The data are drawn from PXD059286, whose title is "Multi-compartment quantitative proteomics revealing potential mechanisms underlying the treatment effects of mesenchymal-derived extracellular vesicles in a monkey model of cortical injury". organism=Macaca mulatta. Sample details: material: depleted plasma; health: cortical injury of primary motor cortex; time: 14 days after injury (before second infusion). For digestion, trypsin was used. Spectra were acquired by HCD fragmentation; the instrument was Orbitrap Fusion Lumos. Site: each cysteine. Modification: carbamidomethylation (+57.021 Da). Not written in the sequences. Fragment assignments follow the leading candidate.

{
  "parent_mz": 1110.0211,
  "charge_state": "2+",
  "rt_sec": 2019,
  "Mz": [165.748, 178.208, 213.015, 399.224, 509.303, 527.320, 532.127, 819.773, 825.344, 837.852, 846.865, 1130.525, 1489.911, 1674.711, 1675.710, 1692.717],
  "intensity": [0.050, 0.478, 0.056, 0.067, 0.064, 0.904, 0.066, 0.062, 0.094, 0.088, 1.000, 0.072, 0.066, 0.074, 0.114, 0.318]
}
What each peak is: y5-18 at 509.303 | y5 at 527.320 | b14-18(2+) at 837.852 | b14(2+) at 846.865 | b9 at 1130.525 | b14-18 at 1674.711 | b14-17 at 1675.710 | b14 at 1692.717
Candidates: {"WTGRPTCRDTSCVDPPSVK": 0.60, "anything else": 0.40}
Neutral mass: 2218.028 Da